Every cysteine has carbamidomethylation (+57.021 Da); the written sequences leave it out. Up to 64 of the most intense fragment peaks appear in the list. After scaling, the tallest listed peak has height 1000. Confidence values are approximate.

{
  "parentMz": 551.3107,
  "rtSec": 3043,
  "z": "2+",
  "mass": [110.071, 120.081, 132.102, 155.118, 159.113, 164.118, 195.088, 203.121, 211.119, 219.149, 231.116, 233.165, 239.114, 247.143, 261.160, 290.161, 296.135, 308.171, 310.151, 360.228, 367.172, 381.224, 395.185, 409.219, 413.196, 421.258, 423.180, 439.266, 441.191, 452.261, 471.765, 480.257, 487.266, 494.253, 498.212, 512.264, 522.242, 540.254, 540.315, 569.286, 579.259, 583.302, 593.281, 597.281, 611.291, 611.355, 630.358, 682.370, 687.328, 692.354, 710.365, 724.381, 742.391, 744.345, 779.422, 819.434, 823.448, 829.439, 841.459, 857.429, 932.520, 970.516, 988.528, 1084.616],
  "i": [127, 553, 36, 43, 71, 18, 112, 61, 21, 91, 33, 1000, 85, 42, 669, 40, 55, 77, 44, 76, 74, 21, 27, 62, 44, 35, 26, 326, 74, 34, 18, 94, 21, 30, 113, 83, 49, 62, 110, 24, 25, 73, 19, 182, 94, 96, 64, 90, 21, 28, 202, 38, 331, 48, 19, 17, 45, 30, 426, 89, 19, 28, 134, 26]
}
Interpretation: IFVMATHGLL (99%)
Calculated monoisotopic mass: 1100.6052 Da; Matched intensity: 74%; Bond coverage: 8 of 9; Protein's organism: Homo sapiens; Measured neutral mass: 1100.607 Da
Explained peaks: 233.165 = a2 | 261.160 = b2 | 120.081 = immonium F | 841.459 = y8 | 742.391 = y7 | 439.266 = y4 | 988.528 = y9 | 110.071 = immonium H | 195.088 = int. HG | 540.315 = y5 | 611.355 = y6 | 219.149 = int. FV-CO | 857.429 = b8 | 239.114 = int. TH | 308.171 = int. HGL | 360.228 = b3 | 367.172 = int. ATHG | 441.191 = int. MATH | 409.219 = int. THGL | 203.121 = int. VM-CO | 296.135 = int. THG | 823.448 = y8-H2O | 310.151 = int. ATH | 247.143 = int. FV | 724.381 = y7-H2O | 132.102 = y1 | 421.258 = y4-H2O | 231.116 = int. VM | 829.439 = a8 | 970.516 = b9 | 211.119 = int. TH-CO

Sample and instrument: The sample analysed here came from Homo sapiens. Precursor fragmentation: HCD.